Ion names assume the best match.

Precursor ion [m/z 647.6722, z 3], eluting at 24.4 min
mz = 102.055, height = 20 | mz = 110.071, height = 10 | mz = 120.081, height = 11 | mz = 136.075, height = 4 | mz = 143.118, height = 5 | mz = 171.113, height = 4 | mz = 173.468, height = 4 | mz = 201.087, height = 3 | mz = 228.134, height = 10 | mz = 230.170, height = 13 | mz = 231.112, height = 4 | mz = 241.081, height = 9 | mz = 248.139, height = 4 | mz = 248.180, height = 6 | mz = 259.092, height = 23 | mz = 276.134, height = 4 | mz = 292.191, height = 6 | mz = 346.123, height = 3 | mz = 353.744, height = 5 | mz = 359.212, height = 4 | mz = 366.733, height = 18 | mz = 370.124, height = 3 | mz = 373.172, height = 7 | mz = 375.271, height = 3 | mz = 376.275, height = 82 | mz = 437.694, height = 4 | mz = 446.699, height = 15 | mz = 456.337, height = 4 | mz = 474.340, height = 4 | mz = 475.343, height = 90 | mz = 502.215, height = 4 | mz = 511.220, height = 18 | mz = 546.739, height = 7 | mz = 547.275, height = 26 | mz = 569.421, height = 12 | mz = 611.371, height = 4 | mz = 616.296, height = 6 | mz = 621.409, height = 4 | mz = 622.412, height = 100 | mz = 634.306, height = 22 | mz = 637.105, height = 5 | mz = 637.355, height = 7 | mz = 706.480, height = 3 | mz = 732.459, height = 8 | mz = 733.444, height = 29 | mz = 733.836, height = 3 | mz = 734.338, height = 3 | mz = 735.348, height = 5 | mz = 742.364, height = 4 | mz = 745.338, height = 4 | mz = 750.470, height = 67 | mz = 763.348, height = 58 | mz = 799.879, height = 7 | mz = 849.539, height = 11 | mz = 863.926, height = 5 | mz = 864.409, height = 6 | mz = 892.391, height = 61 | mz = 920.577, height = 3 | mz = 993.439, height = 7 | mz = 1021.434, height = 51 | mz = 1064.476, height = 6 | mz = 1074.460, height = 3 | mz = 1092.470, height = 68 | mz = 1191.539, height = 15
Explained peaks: y1 376.275; y2 475.343; y3 622.412; y4 750.470; y5 849.539; y6 920.577; b1 359.212; b3 547.275; b4 634.306; b5 763.348; b6 892.391; b7 1021.434; b8 1092.470; b9 1191.539; y4-H2O 732.459; y4-NH3 733.444; b4-H2O 616.296; b5-H2O 745.338; b8-H2O 1074.460; a7 993.439; a8 1064.476; internal AV-CO 143.118; internal AV 171.113; internal EA 201.087; internal VQ 228.134; internal EE-H2O 241.081; internal QF-CO 248.139; internal EE 259.092; internal QF 276.134; internal SEE 346.123; Imm-E 102.055; Imm-F 120.081; whole tag 230.170
Best hit: (tmt)-EGMSEEEAVQFVK(tmt), 0.99
Mods: a TMT 6/10/11-plex tag on the N-terminus and a TMT 6/10/11-plex tag on K13 | Formula: C79[13C]8H139N17[15N]2O28S | Calculated mass: 1939.9967 Da | Matched intensity: 81% | Bonds covered: 11 of 12 | Protein: Proteasome subunit beta (CTHT_0000100, G0RXR3) | Organism: Chaetomium thermophilum | Observed mass: 1939.995 Da | Residues the ladder does not order: G2-M3

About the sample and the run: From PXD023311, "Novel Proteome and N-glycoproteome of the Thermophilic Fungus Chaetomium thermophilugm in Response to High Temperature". Sample from Thermochaetoides thermophila. The sample: strain: CGMCC 3.17990; material: mycelium; medium: CCM medium; time: 3 days growth; temperature: 30, 50 and 55 °C mixed in one TMT set; fraction: 4. Peptides were produced with trypsin as the protease. Measured on Q Exactive Plus (HCD).